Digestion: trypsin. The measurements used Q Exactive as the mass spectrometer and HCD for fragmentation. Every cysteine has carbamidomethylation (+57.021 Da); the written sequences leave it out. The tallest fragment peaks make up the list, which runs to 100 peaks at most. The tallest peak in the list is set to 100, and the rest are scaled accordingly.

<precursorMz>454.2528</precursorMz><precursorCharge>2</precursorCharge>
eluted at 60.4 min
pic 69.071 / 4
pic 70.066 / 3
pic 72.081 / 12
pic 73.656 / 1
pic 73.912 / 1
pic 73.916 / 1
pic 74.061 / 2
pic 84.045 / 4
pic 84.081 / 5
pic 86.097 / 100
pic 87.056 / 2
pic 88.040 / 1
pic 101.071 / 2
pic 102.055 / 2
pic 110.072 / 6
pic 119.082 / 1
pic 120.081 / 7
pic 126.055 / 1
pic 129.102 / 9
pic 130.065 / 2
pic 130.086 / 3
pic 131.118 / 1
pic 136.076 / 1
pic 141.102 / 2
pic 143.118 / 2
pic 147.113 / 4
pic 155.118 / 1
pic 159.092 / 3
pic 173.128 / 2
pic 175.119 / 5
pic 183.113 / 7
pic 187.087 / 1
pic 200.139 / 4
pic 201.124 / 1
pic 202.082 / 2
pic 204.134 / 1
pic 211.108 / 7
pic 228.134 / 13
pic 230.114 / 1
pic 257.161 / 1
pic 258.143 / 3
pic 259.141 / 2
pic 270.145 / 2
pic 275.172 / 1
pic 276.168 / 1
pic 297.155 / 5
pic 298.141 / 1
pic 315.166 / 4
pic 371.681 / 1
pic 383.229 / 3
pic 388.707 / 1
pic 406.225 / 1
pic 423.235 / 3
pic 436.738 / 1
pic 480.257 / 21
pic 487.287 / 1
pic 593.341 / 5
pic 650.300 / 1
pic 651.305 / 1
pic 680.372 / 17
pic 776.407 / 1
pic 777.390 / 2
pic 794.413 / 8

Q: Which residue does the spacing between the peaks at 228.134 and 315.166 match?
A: The step is 87.032; serine (S) has residue mass 87.032 and matches it.

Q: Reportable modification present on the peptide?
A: No modification to report.

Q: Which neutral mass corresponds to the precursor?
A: The neutral mass is 906.491 Da, from (m/z − 1.00728) × 2.

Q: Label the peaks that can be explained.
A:
  175.119 y1 +R
  276.168 y2 +T
  423.235 y3 +F
  480.257 y4 +G
  593.341 y5 +L
  680.372 y6 +S
  794.413 y7 +N
  228.134 b2 +IN
  315.166 b3 +S
  259.141 y2-NH3
  776.407 y7-H2O
  777.390 y7-NH3
  388.707 y7-H2O++
  211.108 b2-NH3
  297.155 b3-H2O
  298.141 b3-NH3
  200.139 a2
  173.128 int. SL-CO
  183.113 int. SL-H2O
  201.124 int. SL
  202.082 int. NS
  258.143 int. SLG
  74.061 T immonium
  86.097 L/I immonium
  87.056 N immonium
  120.081 F immonium

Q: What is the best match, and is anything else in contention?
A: INSLGFTR (confidence 0.99)